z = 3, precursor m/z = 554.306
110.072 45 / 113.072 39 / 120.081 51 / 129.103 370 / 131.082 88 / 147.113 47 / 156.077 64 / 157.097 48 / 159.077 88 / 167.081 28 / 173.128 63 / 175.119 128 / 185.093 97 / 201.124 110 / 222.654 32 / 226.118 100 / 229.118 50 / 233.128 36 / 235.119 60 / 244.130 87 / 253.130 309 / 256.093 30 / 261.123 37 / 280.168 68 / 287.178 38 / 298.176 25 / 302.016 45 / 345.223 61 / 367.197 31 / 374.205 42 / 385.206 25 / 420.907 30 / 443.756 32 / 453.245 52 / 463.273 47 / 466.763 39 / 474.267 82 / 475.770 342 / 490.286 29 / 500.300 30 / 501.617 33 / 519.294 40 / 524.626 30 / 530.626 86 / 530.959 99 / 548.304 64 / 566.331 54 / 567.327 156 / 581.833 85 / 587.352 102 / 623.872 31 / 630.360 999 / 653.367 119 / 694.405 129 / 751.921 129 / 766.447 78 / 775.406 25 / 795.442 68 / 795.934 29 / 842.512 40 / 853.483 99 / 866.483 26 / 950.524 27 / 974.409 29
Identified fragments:
mz,ion
131.082,a2
159.077,b2
175.119,y1
222.654,y3 2+
256.093,b3-H2O
287.178,y4 2+
374.205,int PYI
443.756,y7 2+
463.273,y11 3+
500.300,y8 2+
501.617,y12 3+
530.626,y13 3+
530.959,y13 3+ isotope
548.304,precursor-H2O 3+
581.833,y9 2+
630.360,y10 2+
694.405,y11 2+
751.921,y12 2+
775.406,b7
795.442,y13 2+
Top candidate: ASDKPYILAEELRR (0.99)
Elemental formula: C73H121N21O23 | Protein match: Alpha-actinin-2 (ACTN2, P35609) | Residues: 839-852 | Peptide ends: one end was not made by the enzyme | Order taken from the database: L8-E10, L12-R13

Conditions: The sample analysed here came from Homo sapiens. Recorded for this sample: run type: pooled QC; method: Q Exactive HF-X, label-free data-dependent acquisition, unfractionated. The enzyme used for digestion was trypsin. Peptide fragmentation: HCD.